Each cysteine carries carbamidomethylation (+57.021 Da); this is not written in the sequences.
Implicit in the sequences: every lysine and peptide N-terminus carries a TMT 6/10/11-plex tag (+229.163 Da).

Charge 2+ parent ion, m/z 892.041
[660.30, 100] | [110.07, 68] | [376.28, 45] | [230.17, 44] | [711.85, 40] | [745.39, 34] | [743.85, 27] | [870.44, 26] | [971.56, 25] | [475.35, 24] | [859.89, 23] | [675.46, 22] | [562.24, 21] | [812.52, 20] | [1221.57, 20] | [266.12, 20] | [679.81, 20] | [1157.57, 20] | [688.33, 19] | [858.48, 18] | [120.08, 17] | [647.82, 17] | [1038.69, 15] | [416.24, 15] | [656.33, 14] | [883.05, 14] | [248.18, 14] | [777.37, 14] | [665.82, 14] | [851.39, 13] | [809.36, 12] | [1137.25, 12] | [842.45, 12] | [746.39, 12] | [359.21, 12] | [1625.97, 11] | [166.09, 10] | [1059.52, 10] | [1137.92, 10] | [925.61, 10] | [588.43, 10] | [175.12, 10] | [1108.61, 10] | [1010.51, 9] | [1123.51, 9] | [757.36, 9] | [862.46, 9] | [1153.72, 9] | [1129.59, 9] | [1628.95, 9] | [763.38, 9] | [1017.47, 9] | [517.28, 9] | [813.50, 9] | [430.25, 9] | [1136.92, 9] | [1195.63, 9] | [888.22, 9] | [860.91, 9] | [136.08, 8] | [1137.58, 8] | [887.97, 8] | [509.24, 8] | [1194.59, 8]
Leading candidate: EASIDILHSIVK
Conf.: 99%
Modifications: only the fixed ones; Elemental formula: C75[13C]8H141N17[15N]2O23; Calculated mass: 1782.0657 Da; Bond coverage: 11 of 11; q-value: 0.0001; Observed mass: 1782.067 Da; Order not fixed by the main ion series: none
Peak labels: y1 = 376.28, y2 = 475.35, y3 = 588.43, y4 = 675.46, y5 = 812.52, y6 = 925.61, y7 = 1038.69, y8 = 1153.72, b1 = 359.21, b2 = 430.25, b3 = 517.28, b5 = 745.39, b6 = 858.48, b7 = 971.56, b8 = 1108.61, b9 = 1195.63, precursor-H2O 2+ = 883.05, immonium H = 110.07, intact tag = 230.17

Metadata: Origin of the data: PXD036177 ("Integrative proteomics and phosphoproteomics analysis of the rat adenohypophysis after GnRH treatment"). Origin (species): Rattus norvegicus. The sample: material: adenohypophysis; multiplexed conditions: negative control and GnRH (gonadorelin) treated. Enzymatic digestion was performed using trypsin. Mass spectrometer Q Exactive HF, fragmentation HCD.